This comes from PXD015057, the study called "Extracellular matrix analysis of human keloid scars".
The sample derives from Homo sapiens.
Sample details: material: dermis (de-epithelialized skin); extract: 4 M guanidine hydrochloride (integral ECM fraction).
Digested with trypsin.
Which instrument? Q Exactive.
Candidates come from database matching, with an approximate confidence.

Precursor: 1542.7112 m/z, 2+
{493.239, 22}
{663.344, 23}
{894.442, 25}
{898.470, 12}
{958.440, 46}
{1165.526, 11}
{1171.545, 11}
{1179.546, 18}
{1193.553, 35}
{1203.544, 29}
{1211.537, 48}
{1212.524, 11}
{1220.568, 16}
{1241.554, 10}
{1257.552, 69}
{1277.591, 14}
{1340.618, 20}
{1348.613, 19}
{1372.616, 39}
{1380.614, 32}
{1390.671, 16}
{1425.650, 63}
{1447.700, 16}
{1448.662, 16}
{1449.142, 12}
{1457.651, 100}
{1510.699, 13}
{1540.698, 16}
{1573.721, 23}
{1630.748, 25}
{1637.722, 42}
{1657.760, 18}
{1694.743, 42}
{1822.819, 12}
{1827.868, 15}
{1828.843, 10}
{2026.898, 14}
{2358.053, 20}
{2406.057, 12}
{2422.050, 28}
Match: GLP[Oxidation]GPPGAP[Oxidation]GPQGFQGPPGEP[Oxidation]GEP[Oxidation]GASGPM[Oxidation]GPR
Est. probability: 10%
Also possible: GLPGPP[Oxidation]GAP[Oxidation]GPQGFQGPPGEP[Oxidation]GEP[Oxidation]GASGPMGP[Oxidation]R (10%); GLPGPP[Oxidation]GAP[Oxidation]GPQGFQGPPGEP[Oxidation]GEP[Oxidation]GASGP[Oxidation]MGPR (10%); GLPGPP[Oxidation]GAP[Oxidation]GPQGFQGPPGEP[Oxidation]GEP[Oxidation]GASGPM[Oxidation]GPR (5%); another sequence or form (65%)
The doubt is over which residue is modified.
Measured neutral mass: 3083.408 Da
Peak assignments, assuming the first:
{493.239, 22} (int. P[Oxidation]GPPGA)
{663.344, 23} (b(8))
{894.442, 25} (y(10)-64)
{898.470, 12} (?)
{958.440, 46} (y(10))
{1165.526, 11} (?)
{1171.545, 11} (?)
{1179.546, 18} (y(25)-64(2+))
{1193.553, 35} (y(13)-64)
{1203.544, 29} (?)
{1211.537, 48} (y(25)(2+))
{1212.524, 11} (?)
{1220.568, 16} (?)
{1241.554, 10} (?)
{1257.552, 69} (y(13))
{1277.591, 14} (?)
{1340.618, 20} (y(29)-64(2+))
{1348.613, 19} (?)
{1372.616, 39} (y(29)(2+))
{1380.614, 32} (?)
{1390.671, 16} (b(15))
{1425.650, 63} (y(31)-64(2+))
{1447.700, 16} (b(16))
{1448.662, 16} (y(31)-18(2+))
{1449.142, 12} (y(31)-17(2+))
{1457.651, 100} (y(31)(2+))
{1510.699, 13} (?)
{1540.698, 16} (?)
{1573.721, 23} (y(17)-64)
{1630.748, 25} (y(18)-64)
{1637.722, 42} (y(17))
{1657.760, 18} (?)
{1694.743, 42} (y(18))
{1822.819, 12} (y(19))
{1827.868, 15} (b(20))
{1828.843, 10} (?)
{2026.898, 14} (y(21))
{2358.053, 20} (?)
{2406.057, 12} (?)
{2422.050, 28} (y(25))